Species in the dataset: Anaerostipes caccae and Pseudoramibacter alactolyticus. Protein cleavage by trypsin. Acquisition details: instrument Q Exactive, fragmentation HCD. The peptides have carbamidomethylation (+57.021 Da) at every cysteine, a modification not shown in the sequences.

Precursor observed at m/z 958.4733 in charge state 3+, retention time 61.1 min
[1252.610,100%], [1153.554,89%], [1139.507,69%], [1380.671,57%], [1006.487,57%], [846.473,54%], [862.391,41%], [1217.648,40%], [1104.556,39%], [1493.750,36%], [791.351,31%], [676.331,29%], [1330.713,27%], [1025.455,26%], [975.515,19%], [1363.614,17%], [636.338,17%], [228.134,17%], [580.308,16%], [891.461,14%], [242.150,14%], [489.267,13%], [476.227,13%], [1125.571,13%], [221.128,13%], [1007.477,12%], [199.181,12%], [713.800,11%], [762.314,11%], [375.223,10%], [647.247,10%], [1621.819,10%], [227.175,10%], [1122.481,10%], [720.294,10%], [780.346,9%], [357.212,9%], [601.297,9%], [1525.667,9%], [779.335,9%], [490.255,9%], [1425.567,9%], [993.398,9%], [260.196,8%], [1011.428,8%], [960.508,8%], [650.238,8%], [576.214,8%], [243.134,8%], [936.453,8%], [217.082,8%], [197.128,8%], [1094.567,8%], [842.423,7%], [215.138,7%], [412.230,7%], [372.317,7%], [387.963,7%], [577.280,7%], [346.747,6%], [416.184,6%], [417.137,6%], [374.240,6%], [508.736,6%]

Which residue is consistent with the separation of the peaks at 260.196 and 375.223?
gap=115.027; residue=aspartate (D); residue mass=115.027

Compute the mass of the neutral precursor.
The calculation (m/z − 1.00728) × 3 returns 2872.398 Da.

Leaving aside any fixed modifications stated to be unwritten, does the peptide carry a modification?
None to report.

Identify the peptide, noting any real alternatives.
LLTDHPDVDFVQLQLNYADWDDLK
How sure: high

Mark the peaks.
[(197.128, "internal-LT-18"), (199.181, "a2"), (215.138, "internal-LT"), (217.082, "internal-TD"), (227.175, "b2"), (228.134, "internal-VQ"), (242.150, "internal-QL"), (260.196, "y2"), (357.212, "y3-18"), (375.223, "y3"), (417.137, "internal-DWD"), (490.255, "y4"), (577.280, "b10^2"), (580.308, "b5"), (676.331, "y5"), (791.351, "y6"), (862.391, "y7"), (891.461, "b8"), (1006.487, "b9"), (1025.455, "y8"), (1122.481, "y9-17"), (1139.507, "y9"), (1153.554, "b10"), (1252.610, "b11"), (1363.614, "y11-17"), (1380.671, "b12"), (1493.750, "b13"), (1621.819, "b14")]

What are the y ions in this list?
y2, y3, y4, y5, y6, y7, y8 and y9.

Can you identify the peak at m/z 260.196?
m/z 260.196 corresponds to y2, i.e. the last 2 residues (LK), charge 1+.